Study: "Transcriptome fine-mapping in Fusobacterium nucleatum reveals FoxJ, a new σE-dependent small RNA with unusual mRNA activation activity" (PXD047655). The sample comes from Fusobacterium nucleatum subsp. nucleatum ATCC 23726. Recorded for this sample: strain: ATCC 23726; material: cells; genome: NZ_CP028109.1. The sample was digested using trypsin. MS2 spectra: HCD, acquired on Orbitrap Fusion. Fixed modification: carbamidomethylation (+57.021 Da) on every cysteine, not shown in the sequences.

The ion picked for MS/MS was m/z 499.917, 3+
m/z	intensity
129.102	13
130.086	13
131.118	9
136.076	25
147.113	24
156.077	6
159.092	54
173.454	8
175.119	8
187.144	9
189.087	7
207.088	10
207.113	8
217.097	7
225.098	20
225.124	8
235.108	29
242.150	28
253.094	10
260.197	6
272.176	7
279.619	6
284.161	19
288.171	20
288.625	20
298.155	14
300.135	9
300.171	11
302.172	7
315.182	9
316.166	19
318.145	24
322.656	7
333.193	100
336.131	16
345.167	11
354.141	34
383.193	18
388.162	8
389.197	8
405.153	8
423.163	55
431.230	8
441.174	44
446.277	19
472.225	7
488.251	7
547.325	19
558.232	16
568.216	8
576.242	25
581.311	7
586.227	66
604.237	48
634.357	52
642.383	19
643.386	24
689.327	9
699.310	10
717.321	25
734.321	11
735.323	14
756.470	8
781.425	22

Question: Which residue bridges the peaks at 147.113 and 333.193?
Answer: A residue mass of 186.079, that of tryptophan (W), matches the observed gap of 186.080.

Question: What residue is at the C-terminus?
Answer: Lysine, K.

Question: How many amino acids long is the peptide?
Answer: The peptide is 12 residues long.

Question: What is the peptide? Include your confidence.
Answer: TDHSYIFSTIWK [99%]

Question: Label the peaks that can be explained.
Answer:
- 129.10: y(1)-H2O
- 130.09: y(1)-NH3
- 136.08: immonium Y
- 147.11: y(1)
- 159.09: immonium W
- 189.09: a(2)
- 207.09: internal HS-H2O
- 207.11: internal FS-CO
- 217.10: internal FS-H2O
- 225.10: internal HS
- 235.11: internal FS
- 253.09: internal DH
- 272.18: internal IW-CO
- 284.16: internal STI-H2O
- 300.17: internal IW
- 302.17: internal STI
- 315.18: y(2)-H2O
- 316.17: y(2)-NH3
- 333.19: y(2)
- 336.13: b(3)-H2O
- 354.14: b(3)
- 388.16: internal HSY
- 423.16: b(4)-H2O
- 441.17: b(4)
- 446.28: y(3)
- 488.25: internal STIW
- 547.33: y(4)
- 576.24: a(5)
- 586.23: b(5)-H2O
- 604.24: b(5)
- 634.36: y(5)
- 689.33: a(6)
- 699.31: b(6)-H2O
- 717.32: b(6)
- 781.43: y(6)

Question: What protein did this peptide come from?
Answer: Metallo-beta-lactamase domain protein (fprA, D5RFV7), residues 293 to 304.

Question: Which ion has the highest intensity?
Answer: mz=333.193; ion=y(2); description=the last 2 residues (WK), charge 1+